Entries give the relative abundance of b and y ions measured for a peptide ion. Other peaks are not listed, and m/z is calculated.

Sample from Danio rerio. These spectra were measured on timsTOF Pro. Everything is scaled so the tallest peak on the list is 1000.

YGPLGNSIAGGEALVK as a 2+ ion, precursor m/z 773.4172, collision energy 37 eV
944.541:1000 "y10"
318.145:859 "b3"
857.509:812 "y9"
246.181:516 "y2"
616.366:500 "y6"
1058.584:484 "y11"
430.302:438 "y4"
602.293:406 "b6"
559.345:375 "y5"
802.409:359 "b8"
873.446:359 "b9"
689.325:344 "b7"
1115.605:328 "y12"
359.265:312 "y3"
673.388:312 "y7"
488.250:219 "b5"
431.229:156 "b4"
744.425:156 "y8"
1187.569:156 "b13"

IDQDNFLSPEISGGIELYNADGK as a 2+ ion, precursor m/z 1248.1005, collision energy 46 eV
586.247:1000 "b5"
780.389:691 "y7"
472.204:662 "b4"
846.399:618 "b7"
667.305:427 "y6"
909.431:427 "y8"
933.431:427 "b8"
390.198:397 "y4"
733.315:397 "b6"
1136.558:353 "y11"
1562.770:309 "y15"
357.177:294 "b3"
1272.611:177 "b11"
504.241:147 "y5"
319.161:132 "y3"
1649.802:132 "y16"

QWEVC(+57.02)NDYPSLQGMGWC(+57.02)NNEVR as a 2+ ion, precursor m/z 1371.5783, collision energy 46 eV
631.316:1000 "y5"
1034.447:726 "y8"
444.188:714 "b3"
403.230:702 "y3"
932.357:667 "b7"
315.145:571 "b2"
1165.488:452 "y9"
817.330:405 "b6"
274.187:369 "y2"
517.273:286 "y4"
1222.509:274 "y10"
1350.568:274 "y11"
1520.647:274 "b12"
977.426:155 "y7"
703.287:131 "b5"
543.256:119 "b4"
791.346:119 "y6"
1095.420:107 "b8"

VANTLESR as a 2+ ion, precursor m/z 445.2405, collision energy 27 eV
719.368:1000 "y6"
504.278:628 "y4"
391.194:593 "y3"
262.151:512 "y2"
499.287:500 "b5"
605.325:500 "y5"
285.156:430 "b3"
790.405:430 "y7"
715.362:349 "b7"

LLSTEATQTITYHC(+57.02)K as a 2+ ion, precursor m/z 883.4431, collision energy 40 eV
708.313:1000 "y5"
444.202:721 "y3"
1151.551:667 "y9"
821.397:577 "y6"
607.266:559 "y4"
544.298:549 "b5"
615.335:487 "b6"
922.445:469 "y7"
307.143:450 "y2"
716.383:450 "b7"
1351.631:441 "y11"
1222.589:432 "y10"
227.175:406 "b2"
314.207:387 "b3"
844.441:369 "b8"
945.489:351 "b9"
415.255:225 "b4"
1050.504:225 "y8"
1058.573:81 "b10"
1452.679:81 "y12"
1459.743:81 "b13"

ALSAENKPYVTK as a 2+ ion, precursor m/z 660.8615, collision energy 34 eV
607.345:1000 "y5"
849.483:516 "y7"
510.292:411 "y4"
978.525:363 "y8"
1073.563:347 "b10"
586.283:339 "b6"
248.160:331 "y2"
735.440:306 "y6"
272.160:258 "b3"
347.229:234 "y3"
1136.595:177 "y10"
1174.610:169 "b11"
714.378:153 "b7"
343.198:97 "b4"
974.494:73 "b9"
1049.563:73 "y9"

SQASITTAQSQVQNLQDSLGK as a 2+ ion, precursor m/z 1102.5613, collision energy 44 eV
374.167:1000 "b4"
760.384:622 "b8"
404.250:585 "y4"
888.442:561 "b9"
317.218:537 "y3"
874.463:537 "y8"
1002.521:537 "y9"
588.299:488 "b6"
647.336:463 "y6"
689.346:402 "b7"
1103.533:354 "b11"
519.277:342 "y5"
487.251:329 "b5"
760.420:317 "y7"
1101.590:305 "y10"
975.474:244 "b10"
1202.601:244 "b12"
1515.776:232 "y14"
287.135:110 "b3"
1316.680:110 "y12"

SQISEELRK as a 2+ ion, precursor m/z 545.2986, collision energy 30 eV
874.499:1000 "y7"
761.415:691 "y6"
674.383:321 "y5"
416.298:249 "y3"
416.214:171 "b4"
303.214:135 "y2"
216.098:96 "b2"
545.341:75 "y4"
943.484:63 "b8"
674.299:30 "b6"
329.182:27 "b3"

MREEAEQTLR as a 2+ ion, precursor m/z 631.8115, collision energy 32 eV
389.251:1000 "y3"
288.149:924 "b2"
975.474:887 "y8"
517.309:868 "y4"
617.271:698 "b5"
846.432:698 "y7"
546.234:642 "b4"
717.389:509 "y6"
1088.504:490 "b9"
874.372:434 "b7"
975.420:415 "b8"
746.314:396 "b6"
646.352:189 "y5"

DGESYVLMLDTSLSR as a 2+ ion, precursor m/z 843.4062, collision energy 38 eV
262.151:1000 "y2"
1297.682:876 "y11"
791.426:839 "y7"
678.342:790 "y6"
389.130:704 "b4"
563.315:704 "y5"
552.194:691 "b5"
375.235:617 "y3"
1008.471:580 "b9"
462.267:519 "y4"
302.098:444 "b3"
1035.550:432 "y9"
922.466:383 "y8"
651.262:296 "b6"
1384.714:296 "y12"
1134.619:284 "y10"
764.346:247 "b7"
895.387:111 "b8"

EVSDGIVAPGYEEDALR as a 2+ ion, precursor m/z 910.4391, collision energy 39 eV
1049.490:1000 "y9"
601.283:746 "b6"
488.199:622 "b5"
700.351:522 "b7"
1120.527:443 "y10"
359.240:408 "y3"
952.437:353 "y8"
316.150:338 "b3"
732.352:293 "y6"
1088.526:284 "b11"
771.388:274 "b8"
288.203:269 "y2"
1219.595:259 "y11"
431.177:229 "b4"
868.441:189 "b9"
603.310:109 "y5"
1389.701:90 "y13"
925.463:60 "b10"
895.416:45 "y7"
1332.679:45 "y12"

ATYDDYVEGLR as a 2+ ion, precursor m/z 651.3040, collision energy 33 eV
966.453:1000 "y8"
474.267:766 "y4"
1129.516:638 "y9"
345.224:511 "y3"
566.209:511 "b5"
729.273:511 "b6"
828.341:511 "b7"
736.399:372 "y6"
851.426:362 "y7"
288.203:319 "y2"
573.336:319 "y5"
451.182:106 "b4"

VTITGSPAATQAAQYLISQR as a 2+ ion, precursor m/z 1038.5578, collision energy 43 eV
390.210:1000 "y3"
303.178:927 "y2"
415.255:697 "b4"
656.361:550 "b7"
503.294:523 "y4"
314.207:459 "b3"
1278.680:459 "y11"
616.378:431 "y5"
727.398:431 "b8"
1177.632:404 "y10"
798.436:395 "b9"
1169.616:312 "b13"
559.309:275 "b6"
907.500:220 "y7"
472.277:202 "b5"
779.441:183 "y6"
899.483:165 "b10"
978.537:165 "y8"
1049.574:92 "y9"
1098.579:92 "b12"
1027.542:83 "b11"
1349.717:83 "y12"

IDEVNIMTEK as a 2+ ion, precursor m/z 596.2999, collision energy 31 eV
358.161:1000 "b3"
571.272:729 "b5"
276.155:674 "y2"
508.244:644 "y4"
229.118:574 "b2"
621.328:419 "y5"
834.439:380 "y7"
377.203:333 "y3"
963.482:310 "y8"
457.229:279 "b4"
735.371:217 "y6"
1078.509:186 "y9"
815.397:109 "b7"